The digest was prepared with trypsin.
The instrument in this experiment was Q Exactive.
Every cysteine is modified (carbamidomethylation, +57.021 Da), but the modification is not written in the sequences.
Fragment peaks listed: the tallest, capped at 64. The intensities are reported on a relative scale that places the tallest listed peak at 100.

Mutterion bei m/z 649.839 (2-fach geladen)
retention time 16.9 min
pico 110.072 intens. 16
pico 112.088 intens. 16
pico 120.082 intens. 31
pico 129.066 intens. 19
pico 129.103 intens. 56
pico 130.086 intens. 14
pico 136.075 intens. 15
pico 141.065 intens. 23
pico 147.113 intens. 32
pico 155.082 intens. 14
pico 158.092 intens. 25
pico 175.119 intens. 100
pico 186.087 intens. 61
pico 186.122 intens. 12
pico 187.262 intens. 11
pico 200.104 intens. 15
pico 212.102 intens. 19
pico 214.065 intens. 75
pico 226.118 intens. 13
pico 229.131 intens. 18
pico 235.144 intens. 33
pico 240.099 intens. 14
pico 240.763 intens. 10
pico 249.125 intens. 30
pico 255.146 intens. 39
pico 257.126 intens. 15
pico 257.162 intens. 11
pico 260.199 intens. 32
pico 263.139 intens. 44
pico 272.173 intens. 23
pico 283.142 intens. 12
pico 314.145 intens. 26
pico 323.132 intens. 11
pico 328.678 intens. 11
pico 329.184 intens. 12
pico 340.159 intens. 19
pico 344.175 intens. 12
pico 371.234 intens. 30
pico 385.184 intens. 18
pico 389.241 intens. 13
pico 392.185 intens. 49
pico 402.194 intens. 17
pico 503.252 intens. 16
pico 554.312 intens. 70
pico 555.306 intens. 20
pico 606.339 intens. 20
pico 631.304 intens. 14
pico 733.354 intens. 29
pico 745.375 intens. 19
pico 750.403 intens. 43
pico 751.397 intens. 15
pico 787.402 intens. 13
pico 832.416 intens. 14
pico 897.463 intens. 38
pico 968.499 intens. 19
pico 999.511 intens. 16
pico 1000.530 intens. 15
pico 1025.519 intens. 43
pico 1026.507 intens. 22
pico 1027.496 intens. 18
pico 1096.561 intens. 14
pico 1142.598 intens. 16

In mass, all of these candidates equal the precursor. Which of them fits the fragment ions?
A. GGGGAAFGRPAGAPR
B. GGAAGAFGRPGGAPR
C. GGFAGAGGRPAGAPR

Option: B; peptide: GGAAGAFGRPGGAPR.

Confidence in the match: 99%
Fragment assignments:
- 175.119: y_1
- 272.173: y_2
- 554.312: y_6
- 186.087: b_3
- 257.126: b_4
- 314.145: b_5
- 385.184: b_6
- 745.375: b_9
- 1027.496: b_13
- 255.146: y_2-NH3
- 750.403: y_8-NH3
- 897.463: y_9-NH3
- 968.499: y_10-NH3
- 1025.519: y_11-NH3
- 1096.561: y_12-NH3
- 158.092: a_3
- 229.131: a_4
- 999.511: a_13
- 200.104: internal-GAA
- 212.102: internal-PGG
- 226.118: internal-GAP
- 283.142: internal-PGGA
- 112.088: immonium R-NH3
- 120.082: immonium F